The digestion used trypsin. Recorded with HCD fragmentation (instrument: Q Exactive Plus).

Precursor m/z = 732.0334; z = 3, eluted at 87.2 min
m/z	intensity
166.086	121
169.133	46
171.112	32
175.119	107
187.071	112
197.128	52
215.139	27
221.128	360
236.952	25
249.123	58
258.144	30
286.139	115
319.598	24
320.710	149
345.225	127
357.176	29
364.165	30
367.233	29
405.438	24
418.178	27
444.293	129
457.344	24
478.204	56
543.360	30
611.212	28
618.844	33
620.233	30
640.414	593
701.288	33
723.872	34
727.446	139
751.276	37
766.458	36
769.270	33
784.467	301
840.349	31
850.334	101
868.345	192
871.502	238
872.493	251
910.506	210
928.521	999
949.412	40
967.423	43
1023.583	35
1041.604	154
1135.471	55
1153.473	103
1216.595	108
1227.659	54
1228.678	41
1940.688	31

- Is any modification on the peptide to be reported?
  Yes: carbamidomethylation on C5.

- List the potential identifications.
  TFSDC(cam)TGVVGEIGSGSPVVAVR
Estimated probability: 99%

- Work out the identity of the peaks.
  169.133 = PV-CO internal | 171.112 = IG internal | 175.119 = y1 | 187.071 = GE internal | 197.128 = PV internal | 221.128 = a2 | 249.123 = b2 | 258.144 = TGV internal | 286.139 = VGE internal | 320.710 = y6^2 | 345.225 = y3 | 357.176 = GEIG internal | 367.233 = PVVA internal | 418.178 = C(cam)TGV internal | 444.293 = y4 | 543.360 = y5 | 611.212 = b5 | 640.414 = y6 | 727.446 = y7 | 751.276 = b7-H2O | 766.458 = y8-H2O | 784.467 = y8 | 840.349 = a8 | 850.334 = b8-H2O | 868.345 = b8 | 871.502 = y9 | 910.506 = y10-H2O | 928.521 = y10 | 949.412 = b9-H2O | 967.423 = b9 | 1041.604 = y11 | 1135.471 = b11-H2O | 1153.473 = b11 | 1227.659 = y13